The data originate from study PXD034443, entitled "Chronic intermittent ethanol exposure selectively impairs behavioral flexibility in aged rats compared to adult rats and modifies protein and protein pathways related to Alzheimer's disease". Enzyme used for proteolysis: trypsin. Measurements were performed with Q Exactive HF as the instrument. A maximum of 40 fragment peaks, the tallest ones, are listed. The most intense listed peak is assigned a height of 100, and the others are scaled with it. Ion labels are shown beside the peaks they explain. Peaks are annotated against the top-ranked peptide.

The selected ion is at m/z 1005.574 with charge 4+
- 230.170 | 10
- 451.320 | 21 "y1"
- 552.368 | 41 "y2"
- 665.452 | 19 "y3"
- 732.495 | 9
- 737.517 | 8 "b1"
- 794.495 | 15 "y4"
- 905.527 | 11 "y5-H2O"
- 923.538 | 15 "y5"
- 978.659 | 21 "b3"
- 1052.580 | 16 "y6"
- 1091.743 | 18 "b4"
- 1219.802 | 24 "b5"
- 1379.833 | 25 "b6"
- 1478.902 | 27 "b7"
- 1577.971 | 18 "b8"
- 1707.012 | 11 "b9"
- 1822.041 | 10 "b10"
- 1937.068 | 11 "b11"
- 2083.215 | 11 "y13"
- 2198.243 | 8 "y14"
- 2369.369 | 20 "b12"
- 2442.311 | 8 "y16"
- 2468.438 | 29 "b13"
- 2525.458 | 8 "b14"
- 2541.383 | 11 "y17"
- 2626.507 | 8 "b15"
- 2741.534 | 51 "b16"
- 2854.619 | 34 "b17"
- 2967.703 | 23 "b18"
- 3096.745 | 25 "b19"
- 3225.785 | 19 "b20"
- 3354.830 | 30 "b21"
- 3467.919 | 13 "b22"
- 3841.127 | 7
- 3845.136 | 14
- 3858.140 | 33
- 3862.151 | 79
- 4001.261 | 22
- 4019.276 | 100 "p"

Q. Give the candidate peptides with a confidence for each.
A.
#1 [+304.2071]-K[+304.2071]LQIQC[+57.0215]VVEDDK[+304.2071]VGTDLLEEEITK[+304.2071] (prob. 99%)

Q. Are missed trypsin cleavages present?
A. The enzyme failed to cut after K1 and K12, giving a count of 2.

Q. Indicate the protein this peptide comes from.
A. Elongation factor 1-delta (Eef1d, Q68FR9), residues 242 to 265 (shared; other genes: 2).

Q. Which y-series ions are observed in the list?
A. y1, y2, y3, y4, y5, y6, y13, y14, y16 and y17.